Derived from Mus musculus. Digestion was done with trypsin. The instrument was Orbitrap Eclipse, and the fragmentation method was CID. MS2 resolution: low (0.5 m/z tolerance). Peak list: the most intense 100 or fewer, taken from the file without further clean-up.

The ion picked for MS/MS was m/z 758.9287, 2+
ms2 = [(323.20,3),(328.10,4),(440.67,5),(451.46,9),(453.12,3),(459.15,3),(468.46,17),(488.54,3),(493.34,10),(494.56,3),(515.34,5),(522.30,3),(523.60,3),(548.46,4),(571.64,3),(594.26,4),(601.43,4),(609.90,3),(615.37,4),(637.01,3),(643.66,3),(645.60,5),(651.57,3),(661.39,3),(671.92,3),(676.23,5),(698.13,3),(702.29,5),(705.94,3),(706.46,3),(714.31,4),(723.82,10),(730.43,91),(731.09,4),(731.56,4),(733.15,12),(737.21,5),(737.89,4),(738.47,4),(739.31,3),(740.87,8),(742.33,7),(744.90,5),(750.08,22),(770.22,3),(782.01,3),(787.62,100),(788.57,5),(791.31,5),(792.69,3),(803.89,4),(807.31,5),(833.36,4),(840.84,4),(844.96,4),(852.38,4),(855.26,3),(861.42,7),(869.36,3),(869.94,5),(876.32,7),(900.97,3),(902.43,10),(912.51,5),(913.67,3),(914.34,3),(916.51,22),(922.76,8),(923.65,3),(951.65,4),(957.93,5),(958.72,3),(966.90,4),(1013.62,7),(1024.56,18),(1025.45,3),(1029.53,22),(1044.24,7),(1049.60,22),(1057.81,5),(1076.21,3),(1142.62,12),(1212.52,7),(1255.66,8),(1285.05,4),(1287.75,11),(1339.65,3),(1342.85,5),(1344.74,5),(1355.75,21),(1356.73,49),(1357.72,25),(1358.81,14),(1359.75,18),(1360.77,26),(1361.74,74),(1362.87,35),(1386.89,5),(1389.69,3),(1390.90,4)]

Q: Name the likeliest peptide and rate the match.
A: [TMTpro]-YFDWILISR
Confidence in the match: 99%

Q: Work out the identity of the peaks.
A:
* 601.43 = y5
* 787.62 = y6 +W
* 902.43 = y7 +D
* 1049.60 = y8 +F
* 468.46 = b1 +[TMTpro]-Y
* 615.37 = b2 +F
* 730.43 = b3 +D
* 916.51 = b4 +W
* 1029.53 = b5 +I
* 1142.62 = b6 +L
* 1255.66 = b7 +I
* 1342.85 = b8 +S
* 750.08 = p-H2O++
* 788.57 = y6 13C

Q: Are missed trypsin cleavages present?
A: No missed sites.